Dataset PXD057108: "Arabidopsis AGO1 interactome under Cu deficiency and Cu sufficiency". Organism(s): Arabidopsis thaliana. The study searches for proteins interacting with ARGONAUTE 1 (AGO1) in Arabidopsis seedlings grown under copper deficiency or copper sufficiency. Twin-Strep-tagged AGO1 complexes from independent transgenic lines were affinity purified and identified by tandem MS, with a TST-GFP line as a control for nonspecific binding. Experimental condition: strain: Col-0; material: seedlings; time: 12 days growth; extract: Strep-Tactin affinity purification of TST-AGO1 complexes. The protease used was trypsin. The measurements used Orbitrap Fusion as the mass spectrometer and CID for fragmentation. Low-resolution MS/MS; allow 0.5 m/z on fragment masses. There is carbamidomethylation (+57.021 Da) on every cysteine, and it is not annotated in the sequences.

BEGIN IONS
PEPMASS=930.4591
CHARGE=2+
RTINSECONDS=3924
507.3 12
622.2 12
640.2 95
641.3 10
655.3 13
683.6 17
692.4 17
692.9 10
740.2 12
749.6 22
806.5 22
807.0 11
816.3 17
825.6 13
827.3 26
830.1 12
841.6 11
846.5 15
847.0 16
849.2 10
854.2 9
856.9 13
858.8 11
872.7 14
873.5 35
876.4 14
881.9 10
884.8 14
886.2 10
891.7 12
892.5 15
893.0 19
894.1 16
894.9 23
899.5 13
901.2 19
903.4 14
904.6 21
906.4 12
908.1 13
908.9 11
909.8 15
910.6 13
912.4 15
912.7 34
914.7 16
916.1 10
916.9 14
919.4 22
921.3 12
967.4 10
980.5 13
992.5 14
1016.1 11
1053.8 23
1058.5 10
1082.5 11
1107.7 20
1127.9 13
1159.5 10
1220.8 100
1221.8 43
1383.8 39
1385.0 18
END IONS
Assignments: y5 (640.2), b7 (749.6), b10 (1107.7), b11 (1220.8), b12 (1383.8), y5 isotope (641.3), b11 isotope (1221.8)
Proposed sequence: VFGGLFKQETIYIDDD, 0.90
Modifications: none | Error: +2.6 ppm | Explained intensity: 28% | Bond coverage: 4 of 15 | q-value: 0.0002 | Observed mass: 1858.904 Da | Order taken from the database: V1-K7, Q8-T10, I13-D16